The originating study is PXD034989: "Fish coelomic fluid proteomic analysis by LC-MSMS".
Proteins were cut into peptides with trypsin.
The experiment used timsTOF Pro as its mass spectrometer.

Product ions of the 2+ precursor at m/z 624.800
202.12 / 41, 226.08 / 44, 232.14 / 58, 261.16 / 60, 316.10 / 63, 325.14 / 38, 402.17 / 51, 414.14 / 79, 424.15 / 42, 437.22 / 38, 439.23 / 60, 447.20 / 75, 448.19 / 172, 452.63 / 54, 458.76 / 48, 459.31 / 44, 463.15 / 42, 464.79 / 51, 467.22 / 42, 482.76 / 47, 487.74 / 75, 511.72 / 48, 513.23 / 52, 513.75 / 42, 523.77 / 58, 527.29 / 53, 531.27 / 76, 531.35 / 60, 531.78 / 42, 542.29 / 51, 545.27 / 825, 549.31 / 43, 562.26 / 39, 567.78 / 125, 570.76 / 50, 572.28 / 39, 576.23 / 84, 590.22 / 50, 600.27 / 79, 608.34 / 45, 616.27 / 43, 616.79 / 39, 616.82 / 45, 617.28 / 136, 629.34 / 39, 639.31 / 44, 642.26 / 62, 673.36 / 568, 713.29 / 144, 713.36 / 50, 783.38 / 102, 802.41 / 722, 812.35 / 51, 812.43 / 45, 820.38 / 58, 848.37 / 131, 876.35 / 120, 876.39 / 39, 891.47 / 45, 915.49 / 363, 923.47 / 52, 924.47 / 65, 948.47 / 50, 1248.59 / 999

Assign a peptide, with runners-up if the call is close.
1) DSMLEKPTDGR - 0.99

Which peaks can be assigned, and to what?
y2 232.14 | b3-H2O 316.10 | b4 447.20 | y9^2 523.77 | y5 545.27 | b5 576.23 | y6 673.36 | y7 802.41 | y8 915.49 | precursor 1248.59

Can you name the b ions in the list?
b4 and b5.

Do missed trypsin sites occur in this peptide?
The peptide contains none.